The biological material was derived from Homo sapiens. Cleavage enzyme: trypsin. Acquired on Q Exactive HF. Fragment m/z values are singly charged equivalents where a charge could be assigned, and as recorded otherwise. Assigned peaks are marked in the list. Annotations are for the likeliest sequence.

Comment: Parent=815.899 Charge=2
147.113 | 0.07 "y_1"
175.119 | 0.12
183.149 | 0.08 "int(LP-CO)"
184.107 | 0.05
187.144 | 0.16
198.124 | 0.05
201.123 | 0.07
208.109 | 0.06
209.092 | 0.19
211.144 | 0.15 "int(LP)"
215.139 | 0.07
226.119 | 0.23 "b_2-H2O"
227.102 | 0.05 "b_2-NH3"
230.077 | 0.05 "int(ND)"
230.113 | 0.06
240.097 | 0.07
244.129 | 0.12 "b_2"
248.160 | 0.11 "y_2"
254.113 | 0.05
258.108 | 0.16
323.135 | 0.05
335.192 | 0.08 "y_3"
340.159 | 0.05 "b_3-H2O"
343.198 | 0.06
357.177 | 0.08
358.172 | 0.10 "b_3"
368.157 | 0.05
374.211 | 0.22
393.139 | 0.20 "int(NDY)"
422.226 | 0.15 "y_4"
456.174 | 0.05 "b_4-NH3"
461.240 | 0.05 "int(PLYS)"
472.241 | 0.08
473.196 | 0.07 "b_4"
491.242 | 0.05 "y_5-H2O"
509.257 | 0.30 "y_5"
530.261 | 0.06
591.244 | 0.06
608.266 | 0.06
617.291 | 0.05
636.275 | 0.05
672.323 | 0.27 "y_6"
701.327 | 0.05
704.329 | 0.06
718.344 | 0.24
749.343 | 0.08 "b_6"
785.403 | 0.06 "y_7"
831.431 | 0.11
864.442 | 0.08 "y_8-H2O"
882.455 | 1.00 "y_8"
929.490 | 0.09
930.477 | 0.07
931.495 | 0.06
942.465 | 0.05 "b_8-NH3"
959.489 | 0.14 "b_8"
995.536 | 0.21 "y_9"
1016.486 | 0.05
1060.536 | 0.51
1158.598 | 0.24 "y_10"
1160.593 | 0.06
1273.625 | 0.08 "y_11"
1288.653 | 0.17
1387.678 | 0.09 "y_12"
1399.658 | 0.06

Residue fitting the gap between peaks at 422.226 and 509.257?
The gap comes to 87.031. The residue that fits is serine (S), residue mass 87.032.

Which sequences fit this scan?
DKNDYLPLYSSSTK
Estimated confidence: 99%
Competing matches: nothing close

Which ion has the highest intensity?
m/z 882.455 is due to y_8, that is, the last 8 residues (PLYSSSTK), charge 1+.

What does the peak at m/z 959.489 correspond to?
The ion observed at m/z 959.489 is b_8. It represents the first 8 residues (DKNDYLPL), charge 1+.

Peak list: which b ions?
b2, b3, b4, b6 and b8.